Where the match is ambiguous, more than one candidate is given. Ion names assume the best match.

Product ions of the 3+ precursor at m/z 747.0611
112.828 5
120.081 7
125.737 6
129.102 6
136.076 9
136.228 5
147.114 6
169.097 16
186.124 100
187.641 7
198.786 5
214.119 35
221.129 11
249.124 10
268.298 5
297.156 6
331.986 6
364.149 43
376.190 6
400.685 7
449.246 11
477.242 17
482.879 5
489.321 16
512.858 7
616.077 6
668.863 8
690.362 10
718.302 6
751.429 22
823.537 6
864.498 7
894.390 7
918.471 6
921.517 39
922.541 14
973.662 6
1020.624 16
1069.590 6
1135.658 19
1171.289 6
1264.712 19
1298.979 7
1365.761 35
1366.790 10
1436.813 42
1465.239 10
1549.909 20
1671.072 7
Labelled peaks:
120.08  imm F
129.10  y1-H2O
147.11  y1
186.12  a2
214.12  b2
297.16  b3-H2O
364.15  int(TFD)
376.19  int(FDI)
489.32  y4
864.50  y7
921.52  y8
Potential peptides: {"NVTFDIIATEDVGIFDVRSK": "fairly confident, 90%"}
PTMs: none
Formula: C100H159N25O33
Monoisotopic mass: 2238.1532 Da
Precursor mass error: +3.7 ppm
Matched intensity: 39%
Source protein: Ras GTPase-activating-like protein IQGAP2 (IQGAP2, Q13576)
Residues: 1505-1524
Organism: Homo sapiens
Measured neutral mass: 2238.161 Da

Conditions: Biological source: Homo sapiens. Peptides were generated by digestion with trypsin. Fragmentation method: HCD.